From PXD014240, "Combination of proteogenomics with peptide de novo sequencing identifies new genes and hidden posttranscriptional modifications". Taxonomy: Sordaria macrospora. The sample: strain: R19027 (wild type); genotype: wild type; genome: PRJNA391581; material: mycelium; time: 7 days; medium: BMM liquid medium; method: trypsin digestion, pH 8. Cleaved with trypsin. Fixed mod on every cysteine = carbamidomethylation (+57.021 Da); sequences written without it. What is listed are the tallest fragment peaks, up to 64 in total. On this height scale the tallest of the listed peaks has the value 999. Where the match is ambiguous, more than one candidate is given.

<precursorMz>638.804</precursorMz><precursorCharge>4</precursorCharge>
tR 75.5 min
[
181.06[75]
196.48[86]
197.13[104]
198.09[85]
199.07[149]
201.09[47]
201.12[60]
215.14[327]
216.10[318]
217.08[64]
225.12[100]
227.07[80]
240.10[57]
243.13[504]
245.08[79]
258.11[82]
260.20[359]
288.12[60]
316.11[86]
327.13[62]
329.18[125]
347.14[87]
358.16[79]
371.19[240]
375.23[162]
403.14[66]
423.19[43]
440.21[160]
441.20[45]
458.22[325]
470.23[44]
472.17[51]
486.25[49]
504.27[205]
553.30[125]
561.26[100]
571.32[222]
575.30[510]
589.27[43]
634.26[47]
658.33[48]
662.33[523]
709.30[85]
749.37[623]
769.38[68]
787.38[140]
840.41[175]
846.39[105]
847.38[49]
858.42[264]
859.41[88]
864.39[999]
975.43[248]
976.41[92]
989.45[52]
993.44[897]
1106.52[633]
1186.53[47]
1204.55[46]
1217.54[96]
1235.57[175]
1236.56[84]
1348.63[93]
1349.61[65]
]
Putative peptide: IEQSLSEAMSQLEIEDSSAEDLK (99%)
PTMs: none; Monoisotopic mass: 2551.1847 Da; Intensity explained: 91%; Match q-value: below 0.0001; Stretches of unproven order: I1-E2, S10-Q11, L22-K23
Identified fragments: {"198.09": "QS-H2O internal", "199.07": "SE-H2O internal", "201.09": "EA internal", "201.12": "SL internal", "215.14": "a2", "216.10": "QS internal", "217.08": "SE internal", "225.12": "b2-H2O", "227.07": "ED-H2O internal", "240.10": "EQ-H2O internal", "243.13": "b2", "245.08": "ED internal", "258.11": "EQ internal", "260.20": "y2", "288.12": "SEA internal", "316.11": "AED internal", "329.18": "QSL internal", "347.14": "MSQ internal", "358.16": "IED internal", "371.19": "b3", "375.23": "y3", "403.14": "SAED internal", "440.21": "b4-H2O", "441.20": "b4-NH3", "458.22": "b4", "486.25": "y4-H2O", "504.27": "y4", "553.30": "b5-H2O", "571.32": "b5", "575.30": "y5", "658.33": "b6", "662.33": "y6", "749.37": "y7", "769.38": "b7-H2O", "787.38": "b7", "840.41": "b8-H2O", "846.39": "y8-H2O", "847.38": "y8-NH3", "858.42": "b8", "864.39": "y8", "975.43": "y9-H2O", "976.41": "y9-NH3", "989.45": "b9", "993.44": "y9", "1106.52": "y10", "1186.53": "b11-H2O", "1204.55": "b11", "1217.54": "y11-H2O", "1235.57": "y11", "1348.63": "y12"}